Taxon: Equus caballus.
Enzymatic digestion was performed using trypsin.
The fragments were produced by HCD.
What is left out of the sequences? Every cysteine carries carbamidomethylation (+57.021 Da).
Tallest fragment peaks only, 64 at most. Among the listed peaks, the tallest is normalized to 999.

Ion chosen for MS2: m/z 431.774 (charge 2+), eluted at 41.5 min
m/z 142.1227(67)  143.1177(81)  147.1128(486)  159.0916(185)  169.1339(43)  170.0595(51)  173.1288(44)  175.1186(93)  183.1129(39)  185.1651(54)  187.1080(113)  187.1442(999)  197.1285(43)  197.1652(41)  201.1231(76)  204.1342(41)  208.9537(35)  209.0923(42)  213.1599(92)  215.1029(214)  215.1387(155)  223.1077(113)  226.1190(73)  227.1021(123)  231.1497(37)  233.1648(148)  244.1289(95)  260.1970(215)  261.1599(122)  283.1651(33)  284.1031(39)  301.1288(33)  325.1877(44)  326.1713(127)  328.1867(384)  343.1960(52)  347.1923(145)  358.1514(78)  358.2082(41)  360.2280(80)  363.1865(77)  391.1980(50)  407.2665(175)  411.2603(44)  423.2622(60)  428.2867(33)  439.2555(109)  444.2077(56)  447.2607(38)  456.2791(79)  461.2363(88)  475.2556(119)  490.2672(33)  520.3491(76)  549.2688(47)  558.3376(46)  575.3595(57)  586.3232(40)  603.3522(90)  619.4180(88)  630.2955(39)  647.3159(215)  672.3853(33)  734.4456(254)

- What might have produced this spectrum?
  - KDVLFLK (99%)

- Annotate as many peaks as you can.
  {"y1": 147.1128, "b2-H2O": 226.1190, "b2-NH3": 227.1021, "b2": 244.1289, "y2": 260.1970, "b3-H2O": 325.1877, "b3-NH3": 326.1713, "int. DVL": 328.1867, "b3": 343.1960, "int. VLF": 360.2280, "y3": 407.2665, "parent-NH3 2+": 423.2622, "a4": 428.2867, "b4-NH3": 439.2555, "b4": 456.2791, "int. DVLF": 475.2556, "y4": 520.3491, "a5": 575.3595, "b5-NH3": 586.3232, "b5": 603.3522, "y5": 619.4180, "y6": 734.4456}

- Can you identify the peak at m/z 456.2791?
  Ion: b4. m/z: 456.2791. Corresponds to the first 4 residues (KDVL), charge 1+.

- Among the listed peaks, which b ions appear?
  b2, b3, b4 and b5.

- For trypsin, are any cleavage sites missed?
  1, after K1.